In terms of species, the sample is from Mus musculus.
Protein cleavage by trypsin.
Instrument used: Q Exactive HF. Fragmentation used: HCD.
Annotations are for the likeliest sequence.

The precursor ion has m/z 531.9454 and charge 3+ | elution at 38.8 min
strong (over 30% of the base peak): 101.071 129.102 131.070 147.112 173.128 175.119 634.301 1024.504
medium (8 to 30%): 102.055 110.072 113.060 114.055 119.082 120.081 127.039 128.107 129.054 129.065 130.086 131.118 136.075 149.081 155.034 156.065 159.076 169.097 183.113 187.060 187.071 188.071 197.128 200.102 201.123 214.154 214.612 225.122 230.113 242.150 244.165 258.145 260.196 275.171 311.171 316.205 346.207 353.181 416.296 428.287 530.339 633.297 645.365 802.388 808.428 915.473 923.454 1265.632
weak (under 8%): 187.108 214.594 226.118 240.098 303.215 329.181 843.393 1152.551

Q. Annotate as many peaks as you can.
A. {"imm Q": 101.071, "a2+": 173.128, "y1+": 175.119, "y8+": 1024.504, "imm Y": 136.075, "y6+": 808.428, "y7+": 923.454, "b2+": 201.123, "y5+": 645.365, "y4+": 530.339, "b2-H2O+": 183.113, "b3-H2O+": 311.171, "y10+": 1265.632, "y3+": 416.296, "b3+": 329.181, "y9+": 1152.551, "y2+": 303.215}

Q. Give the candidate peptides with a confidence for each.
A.
#1 VTQLQTDYDNLKR	99%

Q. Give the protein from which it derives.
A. Centrosomal protein of 135 kDa (Cep135, Q6P5D4), residues 1086 to 1098.

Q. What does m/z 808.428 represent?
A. mz=808.428; ion=y6+; description=the last 6 residues (YDNLKR), charge 1+

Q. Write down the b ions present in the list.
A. b2 and b3.